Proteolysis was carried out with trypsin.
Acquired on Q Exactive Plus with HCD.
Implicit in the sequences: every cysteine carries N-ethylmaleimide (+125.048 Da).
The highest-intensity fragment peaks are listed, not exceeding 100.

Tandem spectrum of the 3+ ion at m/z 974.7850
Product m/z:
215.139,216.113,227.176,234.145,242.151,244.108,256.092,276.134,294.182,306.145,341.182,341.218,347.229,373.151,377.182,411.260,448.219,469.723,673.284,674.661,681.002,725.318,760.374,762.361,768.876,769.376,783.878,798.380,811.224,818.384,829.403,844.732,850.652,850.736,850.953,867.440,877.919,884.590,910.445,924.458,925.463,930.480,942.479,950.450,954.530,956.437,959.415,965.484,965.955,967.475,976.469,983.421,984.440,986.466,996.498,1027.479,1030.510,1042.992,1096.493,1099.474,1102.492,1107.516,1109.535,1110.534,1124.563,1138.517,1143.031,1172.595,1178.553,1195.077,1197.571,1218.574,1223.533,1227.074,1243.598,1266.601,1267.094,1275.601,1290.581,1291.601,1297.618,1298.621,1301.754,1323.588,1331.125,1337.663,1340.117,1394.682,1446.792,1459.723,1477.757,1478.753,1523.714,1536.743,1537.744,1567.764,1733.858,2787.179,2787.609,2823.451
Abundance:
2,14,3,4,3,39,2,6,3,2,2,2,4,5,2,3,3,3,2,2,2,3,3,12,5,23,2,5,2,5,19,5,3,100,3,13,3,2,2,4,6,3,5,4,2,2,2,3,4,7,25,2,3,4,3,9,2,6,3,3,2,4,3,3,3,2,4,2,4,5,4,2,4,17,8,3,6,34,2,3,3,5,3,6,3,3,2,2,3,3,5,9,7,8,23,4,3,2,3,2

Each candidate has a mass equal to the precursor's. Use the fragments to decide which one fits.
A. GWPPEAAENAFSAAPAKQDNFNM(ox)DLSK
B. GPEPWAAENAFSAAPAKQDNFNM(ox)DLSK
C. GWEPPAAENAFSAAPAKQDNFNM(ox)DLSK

GWEPPAAENAFSAAPAKQDNFNM(ox)DLSK, candidate C.

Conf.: near certain
Fragment matches:
850.74: y24^3
244.11: b2
1275.60: y24^2
1227.07: y23^2
216.11: a2
762.36: y13^2
1243.60: y24-CH4SO^2
1523.71: y13
1042.99: y19^2
1267.09: y24-NH3^2
1195.08: y23-CH4SO^2
373.15: b3
950.45: y17^2
1107.52: y20^2
347.23: y3
1178.55: y22^2
1143.03: y21^2
234.15: y2
984.44: y8
1099.47: y9
1331.13: y25-H2O^2
1459.72: y13-CH4SO
1266.60: y24-H2O^2
306.15: AFS internal
1340.12: y25^2
377.18: AFSA internal